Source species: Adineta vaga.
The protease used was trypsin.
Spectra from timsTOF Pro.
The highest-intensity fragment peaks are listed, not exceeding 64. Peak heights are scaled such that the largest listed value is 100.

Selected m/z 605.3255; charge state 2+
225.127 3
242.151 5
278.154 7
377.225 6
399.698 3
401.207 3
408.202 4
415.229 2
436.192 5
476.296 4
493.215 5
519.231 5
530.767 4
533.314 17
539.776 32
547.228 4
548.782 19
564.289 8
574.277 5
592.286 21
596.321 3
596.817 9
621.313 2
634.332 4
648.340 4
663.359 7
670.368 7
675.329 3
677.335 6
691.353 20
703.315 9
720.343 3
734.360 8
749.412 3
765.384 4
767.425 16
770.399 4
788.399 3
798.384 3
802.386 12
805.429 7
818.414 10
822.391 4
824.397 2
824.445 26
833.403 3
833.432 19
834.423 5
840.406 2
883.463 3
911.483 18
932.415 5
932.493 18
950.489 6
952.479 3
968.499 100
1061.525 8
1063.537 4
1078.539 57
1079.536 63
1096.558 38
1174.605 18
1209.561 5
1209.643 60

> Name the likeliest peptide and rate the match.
{"VQGTGPHGVVMK": "99%"}

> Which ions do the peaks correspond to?
1209.64 -> p, 824.45 -> y8, 833.43 -> b9, 932.49 -> b10, 533.31 -> y5, 767.43 -> y7, 596.82 -> p-NH3++, 734.36 -> b8, 278.15 -> y2, 670.37 -> y6, 805.43 -> a9, 377.23 -> y3, 677.34 -> b7, 476.30 -> y4, 1063.54 -> b11, 596.32 -> p-H2O++

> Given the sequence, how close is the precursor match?
The deviation from the calculated m/z of 605.3241 is +2.4 ppm.

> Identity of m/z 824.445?
At m/z 824.445: y8, corresponding to the last 8 residues (GPHGVVMK), charge 1+.

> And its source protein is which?
Acetyltransferase component of pyruvate dehydrogenase complex (EDS130_LOCUS2384, A0A813PM50, Adineta ricciae), residues 178 to 189; the same sequence is also encoded elsewhere (other genes: 1).

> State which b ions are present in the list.
b7, b8, b9, b10 and b11.